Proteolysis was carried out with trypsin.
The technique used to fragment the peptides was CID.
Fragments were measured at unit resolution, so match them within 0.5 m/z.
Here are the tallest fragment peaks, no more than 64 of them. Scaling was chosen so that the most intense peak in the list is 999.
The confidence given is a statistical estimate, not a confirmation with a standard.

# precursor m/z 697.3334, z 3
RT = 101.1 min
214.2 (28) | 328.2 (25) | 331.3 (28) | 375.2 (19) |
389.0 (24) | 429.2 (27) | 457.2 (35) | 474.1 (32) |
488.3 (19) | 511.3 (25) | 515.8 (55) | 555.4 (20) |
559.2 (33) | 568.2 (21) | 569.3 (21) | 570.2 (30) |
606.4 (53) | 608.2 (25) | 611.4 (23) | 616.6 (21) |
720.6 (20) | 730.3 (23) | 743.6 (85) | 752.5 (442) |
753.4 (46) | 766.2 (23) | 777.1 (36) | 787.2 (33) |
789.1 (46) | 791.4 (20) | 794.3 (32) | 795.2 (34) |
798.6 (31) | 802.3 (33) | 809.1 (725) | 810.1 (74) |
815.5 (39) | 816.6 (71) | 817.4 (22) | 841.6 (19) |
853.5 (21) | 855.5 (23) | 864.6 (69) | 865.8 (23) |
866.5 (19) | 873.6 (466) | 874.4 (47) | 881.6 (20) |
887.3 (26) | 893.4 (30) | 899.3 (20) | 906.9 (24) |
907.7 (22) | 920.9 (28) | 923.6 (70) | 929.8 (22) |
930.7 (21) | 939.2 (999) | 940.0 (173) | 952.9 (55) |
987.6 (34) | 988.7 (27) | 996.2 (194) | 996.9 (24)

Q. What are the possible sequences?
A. VNMELEVTGSHVM[+15.9949]EELEK
Posterior probability: 99%

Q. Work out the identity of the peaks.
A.
ion	m/z
y6	794.3
y7	893.4
y13²⁺	752.5
y14²⁺	809.1
y15²⁺	873.6
y16²⁺	939.2
y17²⁺	996.2
b2	214.2
b4	474.1
b7	815.5
y13-H2O²⁺	743.6
b4-NH3	457.2
b5-H2O	569.3

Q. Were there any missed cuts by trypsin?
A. There are none.

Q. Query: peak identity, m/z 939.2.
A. m/z 939.2 is due to y16²⁺, that is, the last 16 residues (MELEVTGSHVMEELEK), charge 2+.

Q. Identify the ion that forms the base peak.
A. The peak at m/z 939.2 is y16²⁺: the last 16 residues (MELEVTGSHVMEELEK), charge 2+.